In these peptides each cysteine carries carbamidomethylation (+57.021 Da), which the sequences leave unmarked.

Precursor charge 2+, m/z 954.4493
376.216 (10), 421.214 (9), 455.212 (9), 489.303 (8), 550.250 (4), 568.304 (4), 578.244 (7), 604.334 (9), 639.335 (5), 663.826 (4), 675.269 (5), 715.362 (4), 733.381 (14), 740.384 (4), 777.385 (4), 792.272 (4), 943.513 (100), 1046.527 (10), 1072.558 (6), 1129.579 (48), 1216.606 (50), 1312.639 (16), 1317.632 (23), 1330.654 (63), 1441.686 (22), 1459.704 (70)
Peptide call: AYDVENSGEPIEDLATGK (99%)
Modifications: none
Elemental formula: C81H126N20O33
Precursor mass error: +2.3 ppm
Share of listed intensity explained: 86%
Cleavages seen: 10 of 17
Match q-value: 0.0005
Termini: one end was not made by the enzyme
Residues whose order the peaks leave open: A1-V4, P10-I11, A15-K18
Identified fragments: y4 376.22, y5 489.30, a5 550.25, b5 578.24, y6 604.33, internal PIEDLA 639.34, b6-NH3 675.27, y7-H2O 715.36, y7 733.38, y9 943.51, y10 1072.56, y11 1129.58, y12 1216.61, y13-H2O 1312.64, y13 1330.65, y14-H2O 1441.69, y14 1459.70

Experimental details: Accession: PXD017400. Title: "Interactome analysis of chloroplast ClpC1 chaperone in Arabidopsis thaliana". The sample under study is from Arabidopsis thaliana. Sample details: material: rosette leaf, StrepTactin affinity eluate. Protease for the digest: trypsin. Acquisition was done on Q Exactive.